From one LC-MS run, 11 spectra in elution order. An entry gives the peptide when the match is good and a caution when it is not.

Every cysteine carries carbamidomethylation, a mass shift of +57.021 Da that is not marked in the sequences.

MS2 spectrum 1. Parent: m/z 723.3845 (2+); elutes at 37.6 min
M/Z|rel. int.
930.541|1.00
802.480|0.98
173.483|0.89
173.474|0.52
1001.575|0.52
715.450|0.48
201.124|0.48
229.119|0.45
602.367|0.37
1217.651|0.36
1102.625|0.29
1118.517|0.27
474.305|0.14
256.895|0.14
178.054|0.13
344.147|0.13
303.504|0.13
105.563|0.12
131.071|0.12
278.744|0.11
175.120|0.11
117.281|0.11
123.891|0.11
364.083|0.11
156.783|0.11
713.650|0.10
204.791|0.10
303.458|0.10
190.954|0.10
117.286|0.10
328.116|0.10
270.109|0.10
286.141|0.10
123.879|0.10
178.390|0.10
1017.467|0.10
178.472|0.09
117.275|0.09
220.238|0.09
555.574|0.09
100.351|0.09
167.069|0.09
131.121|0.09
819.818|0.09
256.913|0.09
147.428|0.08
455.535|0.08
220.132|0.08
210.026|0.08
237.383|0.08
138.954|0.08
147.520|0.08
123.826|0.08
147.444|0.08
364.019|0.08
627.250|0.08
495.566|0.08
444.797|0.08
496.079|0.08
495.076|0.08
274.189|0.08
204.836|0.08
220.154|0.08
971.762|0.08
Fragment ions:
175.120 → y1 +R
274.189 → y2 +V
474.305 → y4 +TV
602.367 → y5 +Q
715.450 → y6 +I
802.480 → y7 +S
930.541 → y8 +Q
1001.575 → y9 +A
1102.625 → y10 +T
1217.651 → y11 +D
229.119 → b2 +VE
344.147 → b3 +D
201.124 → a2
Leading candidate: VEDTAQSIQTVVR
Confidence: 0.99
Error: +1.6 ppm
Bond coverage: 10 of 12
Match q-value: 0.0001
Organism: Nitratidesulfovibrio vulgaris
Precursor neutral mass: 1444.754 Da

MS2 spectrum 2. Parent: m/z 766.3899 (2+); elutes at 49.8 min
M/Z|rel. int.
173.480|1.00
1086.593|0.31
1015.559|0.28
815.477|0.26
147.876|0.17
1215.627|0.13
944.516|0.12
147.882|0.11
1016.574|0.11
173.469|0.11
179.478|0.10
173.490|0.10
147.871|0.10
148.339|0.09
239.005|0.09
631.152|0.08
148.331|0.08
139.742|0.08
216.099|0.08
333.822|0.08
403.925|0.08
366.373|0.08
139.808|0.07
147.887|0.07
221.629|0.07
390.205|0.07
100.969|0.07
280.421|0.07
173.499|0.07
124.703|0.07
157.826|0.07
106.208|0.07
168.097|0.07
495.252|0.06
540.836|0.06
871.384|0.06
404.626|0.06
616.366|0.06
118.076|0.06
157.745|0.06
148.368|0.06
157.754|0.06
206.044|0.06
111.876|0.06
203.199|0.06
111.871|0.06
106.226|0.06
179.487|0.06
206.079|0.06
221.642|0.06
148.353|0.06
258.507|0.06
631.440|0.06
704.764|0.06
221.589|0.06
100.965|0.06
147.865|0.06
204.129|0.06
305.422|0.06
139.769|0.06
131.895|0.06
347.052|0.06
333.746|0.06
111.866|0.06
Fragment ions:
815.477 → y7
944.516 → y8 +E
1015.559 → y9 +A
1086.593 → y10 +A
1215.627 → y11 +E
216.099 → b2 +TN
Leading candidate: TNTEAAESIAQQLR
Confidence: 0.90
Error: +0.9 ppm
Bond coverage: 6 of 13
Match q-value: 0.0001
Organism: Nitratidesulfovibrio vulgaris
Precursor neutral mass: 1530.765 Da

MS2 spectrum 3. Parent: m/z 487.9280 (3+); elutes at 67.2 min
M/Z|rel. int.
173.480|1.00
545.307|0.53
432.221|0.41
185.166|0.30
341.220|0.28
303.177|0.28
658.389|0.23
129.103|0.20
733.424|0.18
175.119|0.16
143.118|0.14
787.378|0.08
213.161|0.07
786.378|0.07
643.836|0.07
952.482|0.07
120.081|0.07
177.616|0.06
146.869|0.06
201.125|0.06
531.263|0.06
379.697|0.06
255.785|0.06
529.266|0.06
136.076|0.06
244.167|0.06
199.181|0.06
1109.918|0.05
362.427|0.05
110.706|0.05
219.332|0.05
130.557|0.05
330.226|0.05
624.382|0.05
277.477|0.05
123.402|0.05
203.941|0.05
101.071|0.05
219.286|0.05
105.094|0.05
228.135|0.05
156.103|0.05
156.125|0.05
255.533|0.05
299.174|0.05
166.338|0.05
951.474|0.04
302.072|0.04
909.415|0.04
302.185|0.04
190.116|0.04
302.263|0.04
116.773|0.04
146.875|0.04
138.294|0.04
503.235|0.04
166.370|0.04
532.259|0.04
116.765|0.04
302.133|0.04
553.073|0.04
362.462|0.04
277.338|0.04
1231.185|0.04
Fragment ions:
175.119 → y1 +R
303.177 → y2 +Q
432.221 → y3 +E
545.307 → y4 +I
658.389 → y5 +L
786.378 → b7-H2O
101.071 → a1
120.081 → imm F
Leading candidate: QFKDEGVLIEQR
Confidence: 0.90
Error: -0.1 ppm
Bond coverage: 5 of 11
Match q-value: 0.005
Organism: Nitratidesulfovibrio vulgaris
Precursor neutral mass: 1460.762 Da

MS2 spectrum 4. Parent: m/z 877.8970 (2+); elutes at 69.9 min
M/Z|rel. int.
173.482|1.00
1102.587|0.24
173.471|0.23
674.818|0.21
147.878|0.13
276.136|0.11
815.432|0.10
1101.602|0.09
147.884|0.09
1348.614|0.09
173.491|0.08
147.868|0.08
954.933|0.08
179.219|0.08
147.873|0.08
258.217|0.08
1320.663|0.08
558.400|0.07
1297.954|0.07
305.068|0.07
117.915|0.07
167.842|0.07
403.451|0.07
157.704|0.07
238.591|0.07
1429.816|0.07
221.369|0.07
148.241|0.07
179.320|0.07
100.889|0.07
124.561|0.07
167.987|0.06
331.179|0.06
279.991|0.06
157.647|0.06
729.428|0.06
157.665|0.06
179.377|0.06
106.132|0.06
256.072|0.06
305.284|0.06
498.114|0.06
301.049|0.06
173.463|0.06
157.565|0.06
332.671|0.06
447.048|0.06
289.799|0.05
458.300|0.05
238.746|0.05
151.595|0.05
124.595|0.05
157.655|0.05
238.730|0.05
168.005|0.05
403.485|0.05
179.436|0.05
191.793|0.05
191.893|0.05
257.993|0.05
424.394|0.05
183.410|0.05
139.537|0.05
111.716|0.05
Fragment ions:
815.432 → y8
1348.614 → y12
674.818 → y12++
276.136 → b3 +FAG
Leading candidate: FAGMPCFEPATAQEAK
Confidence: 0.60
Next best: something else (prob. 0.40)
Precursor neutral mass: 1753.779 Da

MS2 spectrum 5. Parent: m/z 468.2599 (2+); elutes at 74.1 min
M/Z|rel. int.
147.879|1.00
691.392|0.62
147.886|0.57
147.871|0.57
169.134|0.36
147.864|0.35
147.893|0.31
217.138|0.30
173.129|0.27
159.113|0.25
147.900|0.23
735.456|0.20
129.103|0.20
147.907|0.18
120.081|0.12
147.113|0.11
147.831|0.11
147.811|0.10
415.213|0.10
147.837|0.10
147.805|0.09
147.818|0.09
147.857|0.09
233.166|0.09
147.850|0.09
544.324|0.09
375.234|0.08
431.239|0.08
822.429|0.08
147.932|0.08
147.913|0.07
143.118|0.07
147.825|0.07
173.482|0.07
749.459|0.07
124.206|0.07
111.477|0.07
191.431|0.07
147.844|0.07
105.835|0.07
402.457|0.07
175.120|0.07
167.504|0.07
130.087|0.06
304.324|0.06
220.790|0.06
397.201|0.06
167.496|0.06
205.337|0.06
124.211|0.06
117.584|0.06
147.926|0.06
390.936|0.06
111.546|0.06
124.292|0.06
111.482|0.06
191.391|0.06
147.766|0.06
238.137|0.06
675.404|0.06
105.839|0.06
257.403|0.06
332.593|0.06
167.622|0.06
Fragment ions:
175.120 → y1 +R
431.239 → y4 +NAA
544.324 → y5 +L
691.392 → y6 +F
822.429 → y7 +M
217.138 → a2
120.081 → imm F
Leading candidate: LMFLNAAR
Confidence: 0.90
Error: -0.7 ppm
Bond coverage: 5 of 7
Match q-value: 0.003
Organism: Nitratidesulfovibrio vulgaris
Precursor neutral mass: 934.505 Da

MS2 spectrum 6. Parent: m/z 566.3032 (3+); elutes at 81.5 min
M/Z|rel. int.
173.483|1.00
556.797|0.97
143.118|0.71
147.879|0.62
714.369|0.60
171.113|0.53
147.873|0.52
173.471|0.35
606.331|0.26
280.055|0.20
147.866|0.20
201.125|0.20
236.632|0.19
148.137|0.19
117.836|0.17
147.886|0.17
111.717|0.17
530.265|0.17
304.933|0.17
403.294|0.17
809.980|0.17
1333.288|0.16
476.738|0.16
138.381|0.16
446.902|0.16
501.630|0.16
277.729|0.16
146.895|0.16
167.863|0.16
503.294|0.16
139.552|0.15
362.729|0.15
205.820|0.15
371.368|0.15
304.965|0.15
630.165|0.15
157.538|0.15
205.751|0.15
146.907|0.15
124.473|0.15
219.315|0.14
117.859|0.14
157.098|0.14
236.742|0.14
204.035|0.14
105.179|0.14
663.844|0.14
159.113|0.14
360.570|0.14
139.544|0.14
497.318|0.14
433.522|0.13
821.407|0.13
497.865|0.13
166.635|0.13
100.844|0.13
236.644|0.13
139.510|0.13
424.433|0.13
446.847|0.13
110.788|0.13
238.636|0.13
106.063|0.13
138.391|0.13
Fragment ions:
503.294 → y5
556.797 → y12++
606.331 → y13++ +V
663.844 → y14++ +D
714.369 → y15++ +T
171.113 → b2 +GI
143.118 → a2
Leading candidate: GIVTDVGSGASHLASVAR
Confidence: 0.90
Error: -1.5 ppm
Bond coverage: 6 of 17
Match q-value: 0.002
Organism: Nitratidesulfovibrio vulgaris
Precursor neutral mass: 1695.888 Da

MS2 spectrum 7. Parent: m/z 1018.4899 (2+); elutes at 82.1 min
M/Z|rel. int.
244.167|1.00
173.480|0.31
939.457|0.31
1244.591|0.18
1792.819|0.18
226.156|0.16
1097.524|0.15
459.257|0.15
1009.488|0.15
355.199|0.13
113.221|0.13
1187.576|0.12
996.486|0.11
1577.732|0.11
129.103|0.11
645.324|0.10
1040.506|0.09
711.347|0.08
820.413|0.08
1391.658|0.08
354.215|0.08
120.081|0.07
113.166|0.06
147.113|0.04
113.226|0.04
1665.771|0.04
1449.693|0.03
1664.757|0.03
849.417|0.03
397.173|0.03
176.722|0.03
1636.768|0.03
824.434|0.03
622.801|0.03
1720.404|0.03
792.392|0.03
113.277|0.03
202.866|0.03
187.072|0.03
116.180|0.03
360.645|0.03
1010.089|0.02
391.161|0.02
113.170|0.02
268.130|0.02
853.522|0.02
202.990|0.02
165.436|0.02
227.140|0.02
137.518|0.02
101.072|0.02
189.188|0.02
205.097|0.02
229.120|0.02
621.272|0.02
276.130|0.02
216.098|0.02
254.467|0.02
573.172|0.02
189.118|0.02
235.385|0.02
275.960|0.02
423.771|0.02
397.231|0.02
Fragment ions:
147.113 → y1 +K
244.167 → y2 +P
459.257 → y4 +SQ
645.324 → y6 +GE
792.392 → y7 +F
849.417 → y8 +G
996.486 → y9 +F
1097.524 → y10 +T
820.413 → y15++
268.130 → b3 +(-17.03)-QGV
397.173 → b4 +E
711.347 → b7 +ASR
824.434 → b8 +L
939.457 → b9 +D
1040.506 → b10 +T
1187.576 → b11 +F
1244.591 → b12 +G
622.801 → b12++
1391.658 → b13 +F
1577.732 → b15 +GE
1664.757 → b16 +S
1792.819 → b17 +Q
129.103 → y1-H2O
226.156 → y2-H2O
227.140 → y2-NH3
354.215 → y3-H2O
355.199 → y3-NH3
1636.768 → a16
1009.488 → p-H2O++
187.072 → internal GE
205.097 → internal FG
216.098 → internal SQ
229.120 → internal VE
391.161 → internal GFGE
101.072 → imm Q
120.081 → imm F
1665.771 → b16 isotope
Leading candidate: (-17.03)-QGVEASRLDTFGFGESQPK
Confidence: 0.99
Error: +0.3 ppm
Bond coverage: 13 of 18
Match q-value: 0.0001
Organism: Nitratidesulfovibrio vulgaris
Precursor neutral mass: 2034.965 Da

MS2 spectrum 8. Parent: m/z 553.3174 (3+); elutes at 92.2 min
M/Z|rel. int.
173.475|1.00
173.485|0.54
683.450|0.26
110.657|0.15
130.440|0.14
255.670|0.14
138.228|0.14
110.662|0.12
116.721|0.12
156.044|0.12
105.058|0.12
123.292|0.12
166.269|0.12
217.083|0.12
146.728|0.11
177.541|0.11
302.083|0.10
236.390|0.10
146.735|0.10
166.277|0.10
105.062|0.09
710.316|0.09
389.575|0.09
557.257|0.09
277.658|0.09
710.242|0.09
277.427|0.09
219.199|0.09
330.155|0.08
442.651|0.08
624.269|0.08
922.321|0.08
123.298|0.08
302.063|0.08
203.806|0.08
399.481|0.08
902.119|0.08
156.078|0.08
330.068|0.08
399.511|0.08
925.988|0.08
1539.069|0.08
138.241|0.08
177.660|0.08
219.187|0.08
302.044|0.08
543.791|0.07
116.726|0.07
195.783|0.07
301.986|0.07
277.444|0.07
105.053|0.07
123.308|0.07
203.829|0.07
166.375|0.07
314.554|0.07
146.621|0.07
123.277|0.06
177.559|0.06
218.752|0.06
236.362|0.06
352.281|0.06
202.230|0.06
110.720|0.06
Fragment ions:
683.450 → y7
217.083 → b2 +SE
557.257 → b6-H2O
Leading candidate: SEGLTSVLSTPLIVGGK
Confidence: 0.60
Next best: something else (prob. 0.40)
Precursor neutral mass: 1656.930 Da

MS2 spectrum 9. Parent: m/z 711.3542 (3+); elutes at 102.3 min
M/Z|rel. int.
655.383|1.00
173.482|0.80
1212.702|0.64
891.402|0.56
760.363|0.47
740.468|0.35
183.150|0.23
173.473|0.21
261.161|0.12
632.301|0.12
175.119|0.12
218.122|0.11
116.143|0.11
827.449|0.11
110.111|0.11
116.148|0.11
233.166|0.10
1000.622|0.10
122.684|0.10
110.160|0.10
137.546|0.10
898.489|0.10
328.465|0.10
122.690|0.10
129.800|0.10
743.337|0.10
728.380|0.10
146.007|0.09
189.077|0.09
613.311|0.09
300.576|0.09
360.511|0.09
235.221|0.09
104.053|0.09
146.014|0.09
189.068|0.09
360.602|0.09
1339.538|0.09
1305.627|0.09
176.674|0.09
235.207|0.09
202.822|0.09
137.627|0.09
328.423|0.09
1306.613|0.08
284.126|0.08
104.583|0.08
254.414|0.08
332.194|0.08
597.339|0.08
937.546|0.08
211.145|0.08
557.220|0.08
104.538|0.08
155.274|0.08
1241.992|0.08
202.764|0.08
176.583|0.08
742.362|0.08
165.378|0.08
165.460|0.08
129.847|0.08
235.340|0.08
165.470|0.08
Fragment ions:
175.119 → y1 +R
632.301 → y5
760.363 → y6 +Q
891.402 → y7 +M
1305.627 → y11
597.339 → b5
728.380 → b6 +M
827.449 → b7 +V
898.489 → b8 +A
742.362 → y6-H2O
743.337 → y6-NH3
104.053 → imm M
Leading candidate: QVLQQMVAETLMQQEAER
Confidence: 0.90
Error: +0.3 ppm
Bond coverage: 8 of 17
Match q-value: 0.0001
Organism: Nitratidesulfovibrio vulgaris
Precursor neutral mass: 2131.041 Da
Looks chimeric with: LPPDFIPVLVGQK [z=2] - b2 211.145, y3 332.194, y7 740.468, y9 1000.622, y11 1212.702

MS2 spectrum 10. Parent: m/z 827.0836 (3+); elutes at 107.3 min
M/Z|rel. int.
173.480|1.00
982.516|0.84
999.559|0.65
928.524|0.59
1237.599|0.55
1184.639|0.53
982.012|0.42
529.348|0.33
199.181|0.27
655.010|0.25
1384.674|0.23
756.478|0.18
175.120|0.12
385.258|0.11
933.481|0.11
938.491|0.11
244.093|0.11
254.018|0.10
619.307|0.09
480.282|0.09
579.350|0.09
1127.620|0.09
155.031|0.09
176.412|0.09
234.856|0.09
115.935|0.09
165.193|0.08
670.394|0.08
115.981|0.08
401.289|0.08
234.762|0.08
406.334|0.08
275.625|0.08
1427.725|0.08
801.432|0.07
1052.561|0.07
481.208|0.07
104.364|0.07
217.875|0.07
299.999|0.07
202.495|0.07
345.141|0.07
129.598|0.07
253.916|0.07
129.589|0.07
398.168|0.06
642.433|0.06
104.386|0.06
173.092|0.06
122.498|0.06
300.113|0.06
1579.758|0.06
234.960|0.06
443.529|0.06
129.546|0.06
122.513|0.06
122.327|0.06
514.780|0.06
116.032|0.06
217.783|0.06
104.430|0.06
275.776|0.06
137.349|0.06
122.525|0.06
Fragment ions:
175.120 → y1 +R
385.258 → y3 +IP
670.394 → y6 +LGD
801.432 → y7 +M
938.491 → y8 +H
1237.599 → y11 +PSD
619.307 → y11++
1384.674 → y12 +F
933.481 → y17++
982.012 → y18++ +P
173.092 → b2 +AT
398.168 → b5-H2O
244.093 → internal GGE
345.141 → internal TGGE
480.282 → internal PPTIA
579.350 → internal PPTIAV
982.516 → y18++ isotope
Leading candidate: ATGGETPPTIAVFPSDHMLGDIPR
Confidence: 0.90
Error: +3.1 ppm
Bond coverage: 10 of 23
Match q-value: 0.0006
Organism: Nitratidesulfovibrio vulgaris
Precursor neutral mass: 2478.229 Da
Looks chimeric with: LLDQGQAGDNIGALLR [z=2] - y3 401.289, y5 529.348, y6 642.433, y7 756.478, y9 928.524, y10 999.559, y11 1127.620, y12 1184.639, y14 1427.725

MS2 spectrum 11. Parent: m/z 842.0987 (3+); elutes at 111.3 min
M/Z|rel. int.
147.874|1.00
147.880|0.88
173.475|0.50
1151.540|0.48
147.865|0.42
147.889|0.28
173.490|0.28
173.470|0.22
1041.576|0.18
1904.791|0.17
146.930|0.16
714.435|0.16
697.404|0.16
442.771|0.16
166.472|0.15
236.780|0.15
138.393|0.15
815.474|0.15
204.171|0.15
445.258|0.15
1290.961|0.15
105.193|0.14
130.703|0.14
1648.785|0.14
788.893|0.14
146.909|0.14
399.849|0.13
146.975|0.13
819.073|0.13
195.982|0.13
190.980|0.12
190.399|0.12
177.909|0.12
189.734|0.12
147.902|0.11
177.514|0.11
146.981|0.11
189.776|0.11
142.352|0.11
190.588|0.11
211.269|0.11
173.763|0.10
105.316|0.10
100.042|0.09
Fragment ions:
445.258 → y4
714.435 → y7 +GIV
815.474 → y8 +T
1151.540 → b11
697.404 → y7-NH3
Leading candidate: VETHNSPSALDPYGGALTGIVGVNR
Confidence: 0.60
Next best: something else (prob. 0.40)
Precursor neutral mass: 2523.274 Da

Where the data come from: Sample origin: Nitratidesulfovibrio vulgaris str. Hildenborough. The sample: strain: Hildenborough DSM 644; material: whole cell pellet; treatment: no sulfamethoxazole; dose: 0 µM; medium: hydrogen, acetate, sulfate; time: day 31, late stationary phase; extract: tryptic digest of crude extract. Digestion: trypsin. Acquired on Orbitrap Fusion with HCD.